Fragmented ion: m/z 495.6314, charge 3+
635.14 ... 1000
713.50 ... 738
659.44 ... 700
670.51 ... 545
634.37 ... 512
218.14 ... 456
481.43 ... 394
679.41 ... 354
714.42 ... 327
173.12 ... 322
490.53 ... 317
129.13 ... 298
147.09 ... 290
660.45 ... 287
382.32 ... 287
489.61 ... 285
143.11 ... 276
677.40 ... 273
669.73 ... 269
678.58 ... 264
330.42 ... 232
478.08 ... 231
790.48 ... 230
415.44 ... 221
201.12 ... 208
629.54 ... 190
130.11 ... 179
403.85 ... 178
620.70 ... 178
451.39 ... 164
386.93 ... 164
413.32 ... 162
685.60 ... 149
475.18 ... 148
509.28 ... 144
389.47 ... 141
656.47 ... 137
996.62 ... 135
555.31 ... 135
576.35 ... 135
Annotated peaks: 659.44 (y(7)), 330.42 (y(7) 2+), 386.93 (y(8) 2+), 451.39 (y(9) 2+), 713.50 (b(7)), 996.62 (b(10)), 660.45 (y(7) iso1), 714.42 (b(7) iso1)
Putative peptide: LAALSKEIAVAVGSR (low)

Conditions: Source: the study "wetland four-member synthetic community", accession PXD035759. Sample conditions: organism: Ruminiclostridium cellulolyticum + Desulfovibrio vulgaris + Methanospirillum hungatei + Methanosaeta concilii; strain: H10 + Hildenborough + JF-1 + GP6; material: cells (quad-culture cell pellet); medium: modified VM medium with 10 g/L cellulose. Cleaved with trypsin. Acquisition: HCD on LTQ Orbitrap Elite. Low-resolution MS/MS; allow 0.5 m/z on fragment masses.